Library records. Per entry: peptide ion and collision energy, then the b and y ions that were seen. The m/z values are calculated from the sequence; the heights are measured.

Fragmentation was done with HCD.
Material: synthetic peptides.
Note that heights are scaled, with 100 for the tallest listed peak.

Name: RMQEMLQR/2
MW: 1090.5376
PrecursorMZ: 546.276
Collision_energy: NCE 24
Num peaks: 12
175.119 100 y1
288.149 8 b2
303.178 8 y2
338.649 7 b5^2
545.250 72 b4
547.302 59 y4
676.291 37 b5
676.345 7 y5
789.375 41 b6
804.403 9 y6
917.433 96 b7
935.444 45 y7

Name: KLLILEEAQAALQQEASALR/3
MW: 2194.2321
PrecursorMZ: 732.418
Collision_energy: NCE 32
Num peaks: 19
175.119 33 y1
288.203 12 y2
355.270 12 b3
446.272 25 y4
455.784 13 b8^2
468.354 21 b4
517.309 48 y5
519.813 17 b9^2
555.332 26 b10^2
581.438 17 b5
646.352 64 y6
774.410 100 y7
839.524 21 b7
902.469 80 y8
910.561 28 b8
1015.553 37 y9
1038.619 24 b9
1109.656 22 b10
1180.694 54 b11

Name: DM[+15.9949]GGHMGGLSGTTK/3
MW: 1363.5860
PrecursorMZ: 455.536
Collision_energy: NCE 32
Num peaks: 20
147.113 38 y1
247.134 8 y5^2
248.160 25 y2
257.589 4 b5^2
263.070 7 b2
303.676 2 y6^2
349.208 9 y3
406.230 23 y4
426.218 3 y9^2
493.262 58 y5
494.748 31 y10^2
514.171 14 b5
523.258 9 y11^2
551.769 59 y12^2
606.346 8 y6
625.287 70 y13^2
663.367 26 y7
720.389 100 y8
759.255 5 b8
851.429 43 y9

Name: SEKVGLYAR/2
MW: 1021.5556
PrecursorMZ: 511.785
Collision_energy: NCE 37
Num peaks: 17
175.119 17 y1
217.082 9 b2
246.156 4 y2
339.700 1 y6^2
345.177 3 b3
403.748 11 y7^2
409.219 9 y3
444.245 13 b4
468.269 1 y8^2
501.267 1 b5
522.303 7 y4
579.325 100 y5
614.351 1 b6
678.393 70 y6
777.414 1 b7
806.488 18 y7
935.531 1 y8

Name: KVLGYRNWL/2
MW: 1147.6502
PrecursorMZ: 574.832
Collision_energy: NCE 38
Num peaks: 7
132.102 4 y1
228.171 7 b2
588.325 5 y4
751.389 5 y5
808.410 59 y6
921.494 100 y7
1020.562 45 y8

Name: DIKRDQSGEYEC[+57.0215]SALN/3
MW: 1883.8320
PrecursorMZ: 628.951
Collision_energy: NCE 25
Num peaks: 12
133.061 13 y1
229.118 11 b2
246.145 5 y2
515.252 3 b9^2
596.783 9 b10^2
628.341 100 b5
661.305 11 b11^2
741.320 9 b12^2
784.836 18 b13^2
820.354 55 b14^2
876.896 12 b15^2
1029.496 1 b9

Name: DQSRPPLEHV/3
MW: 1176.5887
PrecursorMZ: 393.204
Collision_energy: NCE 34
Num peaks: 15
118.086 47 y1
244.093 20 b2
255.145 100 y2
292.643 2 b5^2
297.666 9 y5^2
346.192 21 y6^2
384.188 35 y3
424.243 17 y7^2
467.759 78 y8^2
487.226 11 b4
497.272 22 y4
531.788 4 y9^2
594.325 34 y5
691.377 28 y6
923.458 3 b8